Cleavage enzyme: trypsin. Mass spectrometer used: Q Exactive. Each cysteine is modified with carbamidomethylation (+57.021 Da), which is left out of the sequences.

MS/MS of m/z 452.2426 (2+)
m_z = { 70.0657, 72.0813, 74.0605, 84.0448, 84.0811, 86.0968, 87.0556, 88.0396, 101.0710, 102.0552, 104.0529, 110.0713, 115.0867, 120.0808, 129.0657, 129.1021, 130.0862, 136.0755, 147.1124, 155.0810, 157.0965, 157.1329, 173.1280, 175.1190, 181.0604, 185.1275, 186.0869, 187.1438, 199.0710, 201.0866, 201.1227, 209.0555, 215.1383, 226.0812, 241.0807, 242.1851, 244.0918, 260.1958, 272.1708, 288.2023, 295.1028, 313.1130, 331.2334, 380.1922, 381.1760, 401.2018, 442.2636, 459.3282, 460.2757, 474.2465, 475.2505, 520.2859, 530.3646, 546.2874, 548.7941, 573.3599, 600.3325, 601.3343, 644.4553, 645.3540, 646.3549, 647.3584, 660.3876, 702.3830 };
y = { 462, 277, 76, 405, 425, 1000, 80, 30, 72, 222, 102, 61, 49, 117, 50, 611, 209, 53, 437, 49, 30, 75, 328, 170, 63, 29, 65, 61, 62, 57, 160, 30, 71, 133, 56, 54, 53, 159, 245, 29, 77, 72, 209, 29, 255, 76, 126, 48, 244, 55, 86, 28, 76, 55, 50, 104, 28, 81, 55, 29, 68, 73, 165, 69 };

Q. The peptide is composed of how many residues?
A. Residue count: 8.

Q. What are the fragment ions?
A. 147.1124 is y1, 260.1958 is y2, 331.2334 is y3, 460.2757 is y4, 573.3599 is y5, 660.3876 is y6, 244.0918 is b2, 129.1021 is y1-H2O, 130.0862 is y1-NH3, 242.1851 is y2-H2O, 442.2636 is y4-H2O, 226.0812 is b2-H2O, 313.1130 is b3-H2O, 102.0552 is a1, 401.2018 is int SLEA, 84.0448 is Imm-E-H2O, 84.0811 is Imm-K-NH3, 86.0968 is Imm-L/I, 87.0556 is Imm-N

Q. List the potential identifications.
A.
1. ENSLEAIK, probable, 95%